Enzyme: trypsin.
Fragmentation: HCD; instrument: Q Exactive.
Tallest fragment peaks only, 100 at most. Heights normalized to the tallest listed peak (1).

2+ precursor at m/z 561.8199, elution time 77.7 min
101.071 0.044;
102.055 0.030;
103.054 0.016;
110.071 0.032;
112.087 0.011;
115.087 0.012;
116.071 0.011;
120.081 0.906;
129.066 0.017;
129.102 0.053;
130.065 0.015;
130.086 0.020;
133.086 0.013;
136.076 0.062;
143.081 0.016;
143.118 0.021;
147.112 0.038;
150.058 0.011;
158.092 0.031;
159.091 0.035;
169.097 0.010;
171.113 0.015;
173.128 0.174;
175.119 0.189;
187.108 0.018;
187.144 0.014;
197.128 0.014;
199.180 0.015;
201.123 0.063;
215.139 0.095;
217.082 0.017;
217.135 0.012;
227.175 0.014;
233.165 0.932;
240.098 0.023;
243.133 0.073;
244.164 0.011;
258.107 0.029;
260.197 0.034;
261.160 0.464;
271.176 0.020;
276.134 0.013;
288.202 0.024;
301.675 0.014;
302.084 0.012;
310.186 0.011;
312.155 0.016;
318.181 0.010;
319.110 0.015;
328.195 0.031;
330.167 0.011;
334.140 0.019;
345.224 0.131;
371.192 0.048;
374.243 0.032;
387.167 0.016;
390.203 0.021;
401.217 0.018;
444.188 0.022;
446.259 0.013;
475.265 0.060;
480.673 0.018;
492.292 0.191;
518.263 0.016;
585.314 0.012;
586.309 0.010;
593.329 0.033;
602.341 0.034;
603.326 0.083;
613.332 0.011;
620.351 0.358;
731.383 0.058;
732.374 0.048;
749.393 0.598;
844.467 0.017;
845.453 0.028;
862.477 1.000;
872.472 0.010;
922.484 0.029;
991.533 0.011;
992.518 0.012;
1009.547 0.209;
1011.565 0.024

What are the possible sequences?
1. LFLEQFGIR	very strong

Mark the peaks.
101.071 (imm Q), 102.055 (imm E), 112.087 (imm R-17), 120.081 (imm F), 143.118 (internal-GI-28), 158.092 (y1-17), 171.113 (internal-GI), 175.119 (y1), 215.139 (internal-LE-28), 233.165 (a2), 240.098 (internal-EQ-18), 243.133 (internal-LE), 258.107 (internal-EQ), 261.160 (b2), 271.176 (y2-17), 276.134 (internal-QF), 288.202 (y2), 318.181 (internal-FGI), 328.195 (y3-17), 345.224 (y3), 371.192 (internal-LEQ), 374.243 (b3), 390.203 (internal-FLE), 475.265 (y4-17), 492.292 (y4), 518.263 (internal-FLEQ), 603.326 (y5-17), 613.332 (b5-18), 620.351 (y5), 731.383 (y6-18), 732.374 (y6-17), 749.393 (y6), 844.467 (y7-18), 845.453 (y7-17), 862.477 (y7), 991.533 (y8-18), 992.518 (y8-17), 1009.547 (y8)

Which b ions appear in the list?
b2 and b3.